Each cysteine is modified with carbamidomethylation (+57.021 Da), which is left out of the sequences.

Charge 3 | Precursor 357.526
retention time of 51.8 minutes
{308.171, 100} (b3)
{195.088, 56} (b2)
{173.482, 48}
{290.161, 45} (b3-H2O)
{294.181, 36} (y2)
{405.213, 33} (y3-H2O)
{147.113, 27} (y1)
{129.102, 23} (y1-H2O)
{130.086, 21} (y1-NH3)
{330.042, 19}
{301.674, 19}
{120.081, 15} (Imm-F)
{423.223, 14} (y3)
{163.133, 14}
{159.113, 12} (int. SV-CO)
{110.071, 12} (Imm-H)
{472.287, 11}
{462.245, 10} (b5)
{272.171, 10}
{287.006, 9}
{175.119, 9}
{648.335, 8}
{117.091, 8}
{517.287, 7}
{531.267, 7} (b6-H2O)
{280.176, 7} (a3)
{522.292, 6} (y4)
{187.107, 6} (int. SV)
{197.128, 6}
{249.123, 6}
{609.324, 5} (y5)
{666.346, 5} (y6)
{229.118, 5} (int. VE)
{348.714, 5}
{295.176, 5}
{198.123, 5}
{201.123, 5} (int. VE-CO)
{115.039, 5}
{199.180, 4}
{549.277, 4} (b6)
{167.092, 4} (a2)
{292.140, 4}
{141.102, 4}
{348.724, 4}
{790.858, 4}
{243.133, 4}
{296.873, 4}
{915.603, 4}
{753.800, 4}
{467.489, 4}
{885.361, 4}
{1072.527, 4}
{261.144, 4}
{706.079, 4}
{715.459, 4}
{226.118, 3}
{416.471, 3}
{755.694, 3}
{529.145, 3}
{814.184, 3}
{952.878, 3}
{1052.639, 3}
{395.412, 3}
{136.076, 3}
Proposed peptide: HGIPGSVEFK, probability 0.99
Molecular formula: C49H75N13O14; Calculated monoisotopic mass: 1069.5556 Da; Share of listed intensity explained: 62%; Bond coverage: 8 of 9; Observed mass: 1069.556 Da; Residues whose order the peaks leave open: H1-G2

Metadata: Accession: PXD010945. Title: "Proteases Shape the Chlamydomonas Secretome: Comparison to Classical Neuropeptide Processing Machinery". Sample source (organism): Chlamydomonas reinhardtii. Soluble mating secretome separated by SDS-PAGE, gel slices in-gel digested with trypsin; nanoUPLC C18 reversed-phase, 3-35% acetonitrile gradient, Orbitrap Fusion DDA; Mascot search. Conditions of this sample: material: soluble secretome of mating gametes; extract: SDS-PAGE gel slice, tryptic digest. Proteins were cut into peptides with trypsin. The spectra come from Orbitrap Fusion, and fragmentation was by HCD.